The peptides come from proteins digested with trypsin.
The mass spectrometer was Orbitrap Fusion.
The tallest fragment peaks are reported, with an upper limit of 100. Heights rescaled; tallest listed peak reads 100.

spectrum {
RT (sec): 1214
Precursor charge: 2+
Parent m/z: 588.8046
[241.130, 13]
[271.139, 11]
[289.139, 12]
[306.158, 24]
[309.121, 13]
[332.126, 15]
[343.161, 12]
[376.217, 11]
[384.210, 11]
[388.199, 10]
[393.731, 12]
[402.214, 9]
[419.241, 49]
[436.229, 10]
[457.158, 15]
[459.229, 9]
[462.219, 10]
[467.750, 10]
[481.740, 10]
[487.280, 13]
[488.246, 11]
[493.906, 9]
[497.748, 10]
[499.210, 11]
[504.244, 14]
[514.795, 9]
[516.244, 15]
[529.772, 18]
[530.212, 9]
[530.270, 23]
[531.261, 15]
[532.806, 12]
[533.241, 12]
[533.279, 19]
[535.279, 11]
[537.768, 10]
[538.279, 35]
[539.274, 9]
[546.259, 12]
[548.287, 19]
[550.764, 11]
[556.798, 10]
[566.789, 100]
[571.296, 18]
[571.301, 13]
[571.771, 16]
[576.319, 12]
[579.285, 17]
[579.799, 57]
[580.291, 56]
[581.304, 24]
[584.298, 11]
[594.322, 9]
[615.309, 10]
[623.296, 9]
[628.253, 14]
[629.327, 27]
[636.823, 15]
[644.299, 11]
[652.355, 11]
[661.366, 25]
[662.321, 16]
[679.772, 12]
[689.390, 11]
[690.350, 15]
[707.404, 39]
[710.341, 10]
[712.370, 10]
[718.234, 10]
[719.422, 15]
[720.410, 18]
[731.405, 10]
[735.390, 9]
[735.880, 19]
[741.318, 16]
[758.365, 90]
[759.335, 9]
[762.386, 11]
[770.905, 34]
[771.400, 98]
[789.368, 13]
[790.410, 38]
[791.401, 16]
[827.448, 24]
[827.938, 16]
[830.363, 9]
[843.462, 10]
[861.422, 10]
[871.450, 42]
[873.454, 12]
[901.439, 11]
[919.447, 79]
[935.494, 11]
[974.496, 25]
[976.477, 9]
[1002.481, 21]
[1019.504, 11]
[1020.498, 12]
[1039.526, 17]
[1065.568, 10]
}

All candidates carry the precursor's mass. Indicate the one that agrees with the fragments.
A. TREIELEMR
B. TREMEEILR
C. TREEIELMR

Candidate C.

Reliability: 0.99
Ion assignments: 241.130 b2-NH3+, 306.158 y2+, 402.214 y3-NH3+, 419.241 y3+, 436.229 b7++, 488.246 a4+, 499.210 b4-NH3+, 516.244 b4+, 529.772 y8-NH3++, 530.270 y4-H2O+, 531.261 y4-NH3+, 538.279 y8++, 548.287 y4+, 579.799 prec-H2O++, 580.291 prec-NH3++, 629.327 b5+, 661.366 y5+, 758.365 b6+, 790.410 y6+, 871.450 b7+, 901.439 y7-H2O+, 919.447 y7+, 974.496 a8+, 1002.481 b8+